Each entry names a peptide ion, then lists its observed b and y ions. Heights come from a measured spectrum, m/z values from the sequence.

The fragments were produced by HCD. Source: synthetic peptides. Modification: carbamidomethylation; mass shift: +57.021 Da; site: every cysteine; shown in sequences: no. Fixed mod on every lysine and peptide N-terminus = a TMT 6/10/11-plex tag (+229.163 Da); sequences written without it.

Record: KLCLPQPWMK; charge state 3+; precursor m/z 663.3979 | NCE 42
MZ 294.218 INT 0.12 [b1++], MZ 350.760 INT 0.18 [b2++], MZ 376.276 INT 0.61 [y1]
MZ 395.728 INT 0.02 [y4++], MZ 430.775 INT 1.00 [b3++], MZ 487.317 INT 0.32 [b4++]
MZ 507.316 INT 0.49 [y2], MZ 535.843 INT 0.05 [b5++], MZ 587.428 INT 0.20 [b1]
MZ 599.873 INT 0.13 [b6++], MZ 693.396 INT 0.20 [y3], MZ 700.512 INT 0.08 [b2]
MZ 790.448 INT 0.45 [y4], MZ 860.543 INT 0.10 [b3], MZ 973.627 INT 0.07 [b4]
MZ 1015.560 INT 0.05 [y6], MZ 1198.738 INT 0.02 [b6]

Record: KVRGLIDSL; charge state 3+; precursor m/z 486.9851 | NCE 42
MZ 132.102 INT 0.95 [y1], MZ 219.134 INT 0.50 [y2], MZ 294.218 INT 0.11 [b1++]
MZ 343.752 INT 0.11 [b2++], MZ 421.802 INT 0.20 [b3++], MZ 450.313 INT 0.20 [b4++]
MZ 506.855 INT 0.48 [b5++], MZ 563.397 INT 0.23 [b6++], MZ 587.428 INT 0.02 [b1]
MZ 620.911 INT 1.00 [b7++], MZ 664.427 INT 0.07 [b8++], MZ 1012.703 INT 0.05 [b5]

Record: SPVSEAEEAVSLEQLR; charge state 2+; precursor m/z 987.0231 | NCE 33
MZ 175.119 INT 0.24 [y1], MZ 288.203 INT 0.06 [y2], MZ 317.202 INT 1.00 [b1]
MZ 414.255 INT 0.02 [b2], MZ 416.262 INT 0.20 [y3], MZ 513.323 INT 0.21 [b3]
MZ 545.304 INT 0.05 [y4], MZ 600.355 INT 0.10 [b4], MZ 658.388 INT 0.04 [y5]
MZ 729.398 INT 0.19 [b5], MZ 745.420 INT 0.14 [y6], MZ 800.435 INT 0.10 [b6]
MZ 828.926 INT 0.06 [y15++], MZ 844.489 INT 0.08 [y7], MZ 915.526 INT 0.18 [y8]
MZ 929.478 INT 0.12 [b7], MZ 1044.568 INT 0.13 [y9], MZ 1058.520 INT 0.11 [b8]
MZ 1129.557 INT 0.11 [b9], MZ 1173.611 INT 0.08 [y10], MZ 1228.626 INT 0.09 [b10]
MZ 1244.648 INT 0.13 [y11], MZ 1315.658 INT 0.02 [b11], MZ 1373.691 INT 0.04 [y12]
MZ 1460.723 INT 0.09 [y13], MZ 1557.785 INT 0.01 [b13], MZ 1559.791 INT 0.01 [y14]
MZ 1656.844 INT 0.14 [y15]

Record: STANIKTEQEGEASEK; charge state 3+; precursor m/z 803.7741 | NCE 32
MZ 317.202 INT 0.24 [b1], MZ 376.276 INT 0.52 [y1], MZ 418.250 INT 0.14 [b2]
MZ 489.287 INT 0.13 [b3], MZ 505.318 INT 0.13 [y2], MZ 537.340 INT 0.45 [b6++]
MZ 587.863 INT 0.36 [b7++], MZ 592.350 INT 0.38 [y3], MZ 603.330 INT 0.29 [b4]
MZ 652.385 INT 0.76 [b8++], MZ 663.387 INT 0.54 [y4], MZ 716.414 INT 0.59 [b5]
MZ 780.935 INT 1.00 [b10++], MZ 792.430 INT 0.22 [y5], MZ 809.446 INT 0.16 [b11++]
MZ 847.454 INT 0.30 [y11++], MZ 849.452 INT 0.72 [y6], MZ 873.967 INT 0.64 [b12++]
MZ 903.996 INT 0.21 [y12++], MZ 909.486 INT 0.30 [b13++], MZ 953.002 INT 0.15 [b14++]
MZ 961.018 INT 0.22 [y13++], MZ 978.494 INT 0.22 [y7], MZ 996.536 INT 0.17 [y14++]
MZ 1017.523 INT 0.36 [b15++], MZ 1047.060 INT 0.37 [y15++], MZ 1106.553 INT 0.31 [y8]
MZ 1235.595 INT 0.16 [y9], MZ 1336.643 INT 0.23 [y10]

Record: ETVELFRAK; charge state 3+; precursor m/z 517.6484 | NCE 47
MZ 302.211 INT 0.04 [y3++], MZ 359.213 INT 0.66 [b1], MZ 375.745 INT 0.06 [y4++]
MZ 376.276 INT 0.62 [y1], MZ 447.313 INT 0.87 [y2], MZ 460.260 INT 1.00 [b2]
MZ 496.808 INT 0.03 [y6++], MZ 552.816 INT 0.04 [b7++], MZ 559.329 INT 0.68 [b3]
MZ 596.866 INT 0.06 [y8++], MZ 603.414 INT 0.02 [y3], MZ 688.371 INT 0.98 [b4]
MZ 750.482 INT 0.02 [y4], MZ 801.456 INT 0.16 [b5], MZ 863.566 INT 0.03 [y5]
MZ 948.524 INT 0.05 [b6], MZ 1192.725 INT 0.02 [y8]

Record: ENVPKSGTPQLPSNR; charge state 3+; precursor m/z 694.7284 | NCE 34
MZ 175.119 INT 0.40 [y1], MZ 359.213 INT 0.40 [b1], MZ 473.256 INT 0.80 [b2]
MZ 513.821 INT 0.40 [b5++], MZ 557.337 INT 0.20 [b6++], MZ 572.324 INT 0.60 [b3]
MZ 585.848 INT 0.20 [b7++], MZ 586.331 INT 0.20 [y5], MZ 636.372 INT 1.00 [b8++]
MZ 748.927 INT 0.80 [b10++], MZ 755.931 INT 1.00 [y12++], MZ 805.469 INT 0.60 [b11++]
MZ 811.442 INT 0.40 [y7], MZ 954.533 INT 0.20 [b14++]

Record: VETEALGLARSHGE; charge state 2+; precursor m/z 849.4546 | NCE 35
MZ 329.239 INT 0.84 [b1], MZ 342.141 INT 0.24 [y3], MZ 429.173 INT 0.15 [y4]
MZ 458.281 INT 0.76 [b2], MZ 559.329 INT 0.16 [b3], MZ 635.372 INT 0.54 [b10++]
MZ 678.888 INT 0.30 [b11++], MZ 688.371 INT 0.72 [b4], MZ 747.417 INT 0.31 [b12++]
MZ 759.409 INT 0.67 [b5], MZ 769.395 INT 0.19 [y7], MZ 775.928 INT 0.48 [b13++]
MZ 826.417 INT 0.62 [y8], MZ 872.493 INT 0.40 [b6], MZ 929.514 INT 0.48 [b7]
MZ 939.501 INT 0.26 [y9], MZ 1010.538 INT 0.79 [y10], MZ 1042.598 INT 0.23 [b8]
MZ 1113.635 INT 0.23 [b9], MZ 1139.580 INT 0.37 [y11], MZ 1240.628 INT 1.00 [y12]
MZ 1369.671 INT 0.83 [y13]

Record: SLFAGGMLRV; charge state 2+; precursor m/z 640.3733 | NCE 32
MZ 118.086 INT 0.03 [y1], MZ 274.187 INT 0.06 [y2], MZ 317.202 INT 0.63 [b1]
MZ 387.271 INT 0.06 [y3], MZ 430.286 INT 0.50 [b2], MZ 518.312 INT 0.05 [y4]
MZ 575.333 INT 0.08 [y5], MZ 577.355 INT 0.42 [b3], MZ 581.834 INT 1.00 [b9++]
MZ 632.355 INT 0.51 [y6], MZ 648.392 INT 0.39 [b4], MZ 703.392 INT 0.31 [y7]
MZ 705.413 INT 0.18 [b5], MZ 762.435 INT 0.69 [b6], MZ 850.460 INT 0.44 [y8]
MZ 893.475 INT 0.65 [b7], MZ 963.544 INT 0.33 [y9], MZ 1006.559 INT 0.22 [b8]

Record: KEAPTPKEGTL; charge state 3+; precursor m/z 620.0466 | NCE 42
MZ 132.102 INT 0.03 [y1], MZ 233.150 INT 0.03 [y2], MZ 294.218 INT 0.11 [b1++]
MZ 358.739 INT 1.00 [b2++], MZ 394.258 INT 0.54 [b3++], MZ 437.266 INT 0.04 [y6++]
MZ 442.784 INT 0.18 [b4++], MZ 493.308 INT 0.35 [b5++], MZ 541.834 INT 0.01 [b6++]
MZ 587.428 INT 0.11 [b1], MZ 716.471 INT 0.14 [b2], MZ 776.472 INT 0.07 [y5]
MZ 784.984 INT 0.02 [b8++], MZ 787.508 INT 0.15 [b3], MZ 813.495 INT 0.02 [b9++]
MZ 873.524 INT 0.54 [y6], MZ 884.561 INT 0.02 [b4], MZ 974.572 INT 0.05 [y7]
MZ 985.608 INT 0.13 [b5], MZ 1071.625 INT 0.16 [y8], MZ 1142.662 INT 0.06 [y9]
MZ 1271.704 INT 0.02 [y10]